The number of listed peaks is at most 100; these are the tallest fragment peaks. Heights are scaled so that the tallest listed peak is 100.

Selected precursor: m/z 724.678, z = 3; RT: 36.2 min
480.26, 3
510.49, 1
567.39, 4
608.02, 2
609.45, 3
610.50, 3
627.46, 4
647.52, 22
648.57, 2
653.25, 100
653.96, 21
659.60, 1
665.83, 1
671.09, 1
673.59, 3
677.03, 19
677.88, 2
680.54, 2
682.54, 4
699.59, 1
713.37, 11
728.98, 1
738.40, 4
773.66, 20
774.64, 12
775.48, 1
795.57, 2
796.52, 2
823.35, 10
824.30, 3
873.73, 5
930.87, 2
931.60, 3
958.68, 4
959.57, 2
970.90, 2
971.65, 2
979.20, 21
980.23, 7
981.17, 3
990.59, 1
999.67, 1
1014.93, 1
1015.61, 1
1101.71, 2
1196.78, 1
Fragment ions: y5 (567.39) | y6 +D (682.54) | y8 +YL (958.68) | y11++ +C[Carbamidomethyl]NI (673.59) | y13++ +AE (773.66) | y14++ +V (823.35) | y15++ +T (873.73) | y17++ +PN (979.20) | y17+++ (653.25) | y18+++ +A (677.03) | b7 (627.46) | b7-H2O (609.45) | y8 M+1 (959.57)
Proposed sequence: GSAPNTVAEC[Carbamidomethyl]NIYLDPHSAR
How sure: 0.99
Alternative assignments: n/a
Modifications: carbamidomethylation on C10 | Calculated mass: 2171.0066 Da | Bond coverage: 9 of 19 | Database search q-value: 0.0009 | Protein: Inosineuridine preferring nucleoside hydrolase family protein (ACA1_101060, L8GG65) | Residues: 191-210 | Measured neutral mass: 2171.012 Da

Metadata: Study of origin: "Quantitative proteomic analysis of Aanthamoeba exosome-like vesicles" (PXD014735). Origin (species): Acanthamoeba castellanii. Sample conditions: strain: ATCC 30010; material: extracellular vesicles from culture supernatant; medium: PYG medium (proteose peptone yeast extract glucose); extract: exosome-like vesicle protein, trypsin digest, desalted. Proteins were cut into peptides with trypsin. Peptides were fragmented with CID and the spectra were recorded on LTQ Orbitrap. Low-resolution MS/MS; allow 0.5 m/z on fragment masses.